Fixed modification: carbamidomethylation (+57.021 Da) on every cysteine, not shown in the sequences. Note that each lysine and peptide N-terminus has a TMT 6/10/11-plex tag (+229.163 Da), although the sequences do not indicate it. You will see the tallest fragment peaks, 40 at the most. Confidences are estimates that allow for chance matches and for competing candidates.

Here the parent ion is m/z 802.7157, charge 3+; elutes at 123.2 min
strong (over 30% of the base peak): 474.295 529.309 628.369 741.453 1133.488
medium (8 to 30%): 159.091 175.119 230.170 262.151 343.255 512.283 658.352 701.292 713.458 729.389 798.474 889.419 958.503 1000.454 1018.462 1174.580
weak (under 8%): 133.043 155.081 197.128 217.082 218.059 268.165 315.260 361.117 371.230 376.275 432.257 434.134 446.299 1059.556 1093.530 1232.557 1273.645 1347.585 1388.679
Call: LMPGLGCTDVDECAEPGLSR
Assignment confidence: confident
Mods: only the fixed ones | Elemental formula: C96[13C]4H165N26[15N]O35S3 | Theoretical neutral mass: 2405.1228 Da | Mass error: +1.0 ppm | Matched intensity: 93% | From protein: Uromodulin (UMOD, A0ABI7Z939) | Protein's organism: Felis catus | Neutral mass: 2405.125 Da | Residues the ladder does not order: P3-G4, G17-L18
Ion assignments: y1 at 175.119 | y2 at 262.151 | y4 at 432.257 | y5 at 529.309 | y6 at 658.352 | y7 at 729.389 | y8 at 889.419 | y9 at 1018.462 | y10 at 1133.488 | y11 at 1232.557 | y12 at 1347.585 | b1 at 343.255 | b2 at 474.295 | b4 at 628.369 | b5 at 741.453 | b6 at 798.474 | b7 at 958.503 | b8 at 1059.556 | b9 at 1174.580 | b10 at 1273.645 | b11 at 1388.679 | y5-NH3 at 512.283 | y9-H2O at 1000.454 | a1 at 315.260 | a2 at 446.299 | a5 at 713.458 | PG internal at 155.081 | TD internal at 217.082 | GC internal at 218.059 | PGL internal at 268.165 | ECA internal at 361.117 | GCTD internal at 434.134 | imm(C(cam)) at 133.043 | intact tag at 230.170

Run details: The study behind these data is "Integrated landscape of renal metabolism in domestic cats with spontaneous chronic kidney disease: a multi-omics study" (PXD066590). Derived from Felis catus. Experimental condition: material: kidney medulla. The protease used was trypsin. Instrument: Orbitrap Fusion Lumos.